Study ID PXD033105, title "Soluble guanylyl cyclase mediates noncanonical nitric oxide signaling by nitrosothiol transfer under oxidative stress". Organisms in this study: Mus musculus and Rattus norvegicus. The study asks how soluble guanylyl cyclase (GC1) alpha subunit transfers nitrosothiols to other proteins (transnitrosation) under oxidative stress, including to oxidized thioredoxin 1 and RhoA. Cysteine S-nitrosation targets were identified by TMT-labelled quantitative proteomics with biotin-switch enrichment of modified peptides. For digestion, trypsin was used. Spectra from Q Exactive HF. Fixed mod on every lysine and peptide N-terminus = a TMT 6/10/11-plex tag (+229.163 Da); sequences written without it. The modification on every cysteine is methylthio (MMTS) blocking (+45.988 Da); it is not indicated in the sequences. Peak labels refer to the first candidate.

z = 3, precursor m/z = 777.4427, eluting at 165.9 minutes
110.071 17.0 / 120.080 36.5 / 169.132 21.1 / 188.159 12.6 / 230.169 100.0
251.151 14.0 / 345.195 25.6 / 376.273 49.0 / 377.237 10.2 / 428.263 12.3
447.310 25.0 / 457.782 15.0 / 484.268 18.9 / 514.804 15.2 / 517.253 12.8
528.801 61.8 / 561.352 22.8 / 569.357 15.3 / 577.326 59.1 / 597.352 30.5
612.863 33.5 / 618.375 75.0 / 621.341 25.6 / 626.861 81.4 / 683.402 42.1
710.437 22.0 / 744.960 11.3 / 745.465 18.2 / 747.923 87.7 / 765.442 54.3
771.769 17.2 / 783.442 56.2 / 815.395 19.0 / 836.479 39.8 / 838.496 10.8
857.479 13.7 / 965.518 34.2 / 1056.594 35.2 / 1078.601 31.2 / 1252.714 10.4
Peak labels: imm. F = 120.080, tag ion = 230.169, b2^2+ = 251.151, b1 = 345.195, y1 = 376.273, b5^2+ = 428.263, y2 = 447.310, b2-17 = 484.268, b7^2+ = 528.801, y3 = 561.352, b8^2+ = 577.326, b3-17 = 597.352, y4 = 618.375, b9^2+ = 626.861, b10^2+ = 683.402, b4-17 = 710.437, b11^2+ = 747.923, y5 = 765.442, parent-17^3+ = 771.769, b12^2+ = 783.442, y6 = 836.479, b5-17 = 838.496, y7 = 965.518, b7 = 1056.594, y8 = 1078.601, b9 = 1252.714
Possible peptides:
1) DRLLQSNPVLEAFGNAK (confidence 99%)
Explained intensity: 81%; Bond coverage: 13 of 16; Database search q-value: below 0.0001; Residues whose order the peaks leave open: L3-Q5, S6-N7